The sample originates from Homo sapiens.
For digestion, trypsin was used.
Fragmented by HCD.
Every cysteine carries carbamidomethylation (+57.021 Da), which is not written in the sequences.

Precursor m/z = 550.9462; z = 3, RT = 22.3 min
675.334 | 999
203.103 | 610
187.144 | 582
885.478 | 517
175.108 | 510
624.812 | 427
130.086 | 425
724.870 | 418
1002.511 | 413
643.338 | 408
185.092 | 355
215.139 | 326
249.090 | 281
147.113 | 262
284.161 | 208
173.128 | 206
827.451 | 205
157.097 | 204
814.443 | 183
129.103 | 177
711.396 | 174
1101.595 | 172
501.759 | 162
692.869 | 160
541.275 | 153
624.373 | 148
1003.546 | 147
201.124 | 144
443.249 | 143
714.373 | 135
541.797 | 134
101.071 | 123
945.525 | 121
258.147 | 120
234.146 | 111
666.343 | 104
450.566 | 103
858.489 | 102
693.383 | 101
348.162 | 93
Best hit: TTVTM(ox)VGSFSPRHSK (0.99)
Mods: oxidation on M5; Precursor error: -1.7 ppm; From protein: Plexin-C1 (PLXNC1, O60486); Location: 519-533; Organism: Homo sapiens; Precursor neutral mass: 1649.817 Da
Marked peaks: y12 2+ at 675.334; b2 at 203.103; a2 at 175.108; y11 2+ at 624.812; y1-NH3 at 130.086; y13 2+ at 724.870; y9 at 1002.511; y12-CH4SO 2+ at 643.338; b2-H2O at 185.092; internal TM(ox) at 249.090; y1 at 147.113; b3-H2O at 284.161; internal TV-CO at 173.128; internal VG at 157.097; y1-H2O at 129.103; y6 at 711.396; y9 2+ at 501.759; y13-CH4SO 2+ at 692.869; internal TV at 201.124; y2 at 234.146; y6-H2O at 693.383; internal VTM(ox) at 348.162